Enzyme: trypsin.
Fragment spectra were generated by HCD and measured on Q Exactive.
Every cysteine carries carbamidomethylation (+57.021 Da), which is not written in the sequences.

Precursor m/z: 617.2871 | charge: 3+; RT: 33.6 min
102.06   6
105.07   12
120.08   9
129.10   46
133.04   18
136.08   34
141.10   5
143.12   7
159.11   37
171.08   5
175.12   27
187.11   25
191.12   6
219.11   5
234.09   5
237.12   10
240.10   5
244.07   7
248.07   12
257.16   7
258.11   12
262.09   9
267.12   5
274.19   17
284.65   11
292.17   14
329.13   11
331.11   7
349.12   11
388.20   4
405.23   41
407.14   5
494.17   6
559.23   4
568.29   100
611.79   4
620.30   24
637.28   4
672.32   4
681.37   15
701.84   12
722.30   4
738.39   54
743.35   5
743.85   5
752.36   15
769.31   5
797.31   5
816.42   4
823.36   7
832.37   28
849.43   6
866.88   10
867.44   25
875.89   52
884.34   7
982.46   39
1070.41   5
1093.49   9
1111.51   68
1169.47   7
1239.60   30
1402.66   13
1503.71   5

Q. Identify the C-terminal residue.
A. R = arginine.

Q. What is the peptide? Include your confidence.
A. {"VSCTYKEDEGLYMVR": "99%"}

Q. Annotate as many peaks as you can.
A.
| m/z | ion |
|---|---|
| 102.06 | E immonium |
| 133.04 | C(cam) immonium |
| 136.08 | Y immonium |
| 159.11 | a2+ |
| 175.12 | y1+ |
| 187.11 | b2+ |
| 234.09 | CT-CO internal |
| 244.07 | CT-H2O internal |
| 248.07 | SC internal |
| 257.16 | y2-NH3+ |
| 262.09 | CT internal |
| 274.19 | y2+ |
| 284.65 | y4++ |
| 292.17 | YK internal |
| 329.13 | b3-H2O+ |
| 331.11 | SCT-H2O internal |
| 349.12 | SCT internal |
| 388.20 | y3-NH3+ |
| 405.23 | y3+ |
| 568.29 | y4+ |
| 611.79 | y10-NH3++ |
| 620.30 | y10++ |
| 681.37 | y5+ |
| 701.84 | y11++ |
| 738.39 | y6+ |
| 743.35 | y12-H2O++ |
| 743.85 | y12-H2O++ isotope |
| 752.36 | y12++ |
| 832.37 | y13++ |
| 849.43 | y7-H2O+ |
| 866.88 | y14-H2O++ |
| 867.44 | y7+ |
| 875.89 | y14++ |
| 982.46 | y8+ |
| 1093.49 | y9-H2O+ |
| 1111.51 | y9+ |
| 1169.47 | b10+ |
| 1239.60 | y10+ |
| 1402.66 | y11+ |
| 1503.71 | y12+ |

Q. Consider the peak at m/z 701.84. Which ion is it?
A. m/z 701.84, ion y11++, the last 11 residues (YKEDEGLYMVR), charge 2+.